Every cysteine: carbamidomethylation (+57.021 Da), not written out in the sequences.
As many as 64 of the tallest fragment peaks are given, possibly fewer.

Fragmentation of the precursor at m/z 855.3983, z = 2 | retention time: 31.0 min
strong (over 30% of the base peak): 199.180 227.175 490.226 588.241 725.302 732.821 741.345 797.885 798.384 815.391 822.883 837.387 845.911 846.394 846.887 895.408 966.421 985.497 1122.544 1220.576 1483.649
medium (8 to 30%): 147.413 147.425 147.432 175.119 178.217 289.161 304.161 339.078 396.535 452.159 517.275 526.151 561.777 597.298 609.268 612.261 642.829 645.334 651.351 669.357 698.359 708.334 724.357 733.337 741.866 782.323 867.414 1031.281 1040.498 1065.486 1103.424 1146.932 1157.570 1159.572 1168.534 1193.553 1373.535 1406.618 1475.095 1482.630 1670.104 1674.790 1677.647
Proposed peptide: DLCQAHGLPLDGEER
Probability: 99%
Calculated mass: 1708.7839 Da
Mass error: -1.1 ppm
Explained intensity: 51%
Order not fixed by the main ion series: C3-Q4, P9-D11, G12-E13
Annotated peaks: y1+ = 175.119, y2+ = 304.161, y4+ = 490.226, y10++ = 561.777, b5+ = 588.241, y11++ = 597.298, b6+ = 725.302, y13-NH3++ = 732.821, y13++ = 741.345, b7+ = 782.323, y14++ = 797.885, y14++ M+1 = 798.384, y7+ = 815.391, parent-H2O++ = 846.394, parent-NH3++ = 846.887, a8+ = 867.414, b8+ = 895.408, y9+ = 985.497, y10+ = 1122.544, b11+ = 1220.576, b13+ = 1406.618

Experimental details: Experimental condition: run type: standard. The experiment used HCD for fragmentation. Source: synthetic peptides.